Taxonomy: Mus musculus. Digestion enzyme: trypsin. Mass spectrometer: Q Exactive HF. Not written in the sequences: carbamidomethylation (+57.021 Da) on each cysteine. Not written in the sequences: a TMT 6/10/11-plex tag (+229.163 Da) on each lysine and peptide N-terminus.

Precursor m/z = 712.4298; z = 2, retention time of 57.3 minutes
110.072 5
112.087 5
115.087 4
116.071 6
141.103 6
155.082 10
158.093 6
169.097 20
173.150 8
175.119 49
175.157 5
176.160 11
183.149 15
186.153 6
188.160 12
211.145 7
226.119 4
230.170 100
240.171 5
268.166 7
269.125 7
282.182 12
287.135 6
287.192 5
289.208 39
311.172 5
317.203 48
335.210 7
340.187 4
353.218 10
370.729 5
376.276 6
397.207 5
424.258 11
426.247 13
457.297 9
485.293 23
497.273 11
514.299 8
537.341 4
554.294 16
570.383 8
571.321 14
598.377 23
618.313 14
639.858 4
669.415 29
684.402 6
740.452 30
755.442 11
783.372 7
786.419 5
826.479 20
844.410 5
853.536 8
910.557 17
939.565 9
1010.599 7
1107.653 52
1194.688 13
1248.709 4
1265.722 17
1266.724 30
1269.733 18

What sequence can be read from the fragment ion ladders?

Since the precursor at m/z 712.4298 has charge 2+, its neutral mass is 1422.845 Da.

y series, read from the C-terminus, beginning at water plus a proton (19.018):
y1 175.119: +156.101 = R
y(n) 514.299: +339.180 = a gap that this step does not resolve
y(n) 571.321: +57.022 = G
y(n) 684.402: +113.081 = L/I
y(n) 755.442: +71.040 = A
y(n) 826.479: +71.037 = A
y(n) 939.565: +113.086 = L/I
y(n) 1010.599: +71.034 = A
y(n) 1107.653: +97.054 = P
Gap from the last y ion to MH+: 316.20 = S with the terminal +229.16

b series, N-terminal residue first, counted from a proton (1.007):
b1 317.203: +316.196 = S with the terminal +229.16
b3 485.293: +168.090 = a gap that may be A + P (this step gives no order)
b4 598.377: +113.084 = L/I
b5 669.415: +71.038 = A
b6 740.452: +71.037 = A
b7 853.536: +113.084 = L/I
b8 910.557: +57.021 = G

So far the sequence reads SPALAALG[339.180 Da]R, with masses in place of the unread parts. Mass does not tell L from I, so L stands for either.

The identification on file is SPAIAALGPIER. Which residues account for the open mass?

339.180 Da is PIE, whose residues add up to 339.179.
The peptide's calculated mass is 1422.840 Da.

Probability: 99%
Annotated peaks: 112.087: imm. R-NH3; 141.103: internal PA-CO; 155.082: internal GP; 158.093: y1-NH3+; 169.097: internal PA; 175.119: y1+; 183.149: internal PI-CO; 211.145: internal PI; 230.170: tag ion; 268.166: internal LGP; 282.182: internal PAI; 287.135: y2-NH3+; 289.208: a1+; 317.203: b1+; 340.187: internal PIE; 353.218: internal PAIA; 397.207: internal GPIE; 424.258: internal PAIAA; 457.297: a3+; 485.293: b3+; 497.273: y4-NH3+; 514.299: y4+; 537.341: internal PAIAAL; 554.294: y5-NH3+; 570.383: a4+; 571.321: y5+; 598.377: b4+; 669.415: b5+; 684.402: y6+; 740.452: b6+; 755.442: y7+; 826.479: y8+; 853.536: b7+; 910.557: b8+; 939.565: y9+; 1010.599: y10+; 1107.653: y11+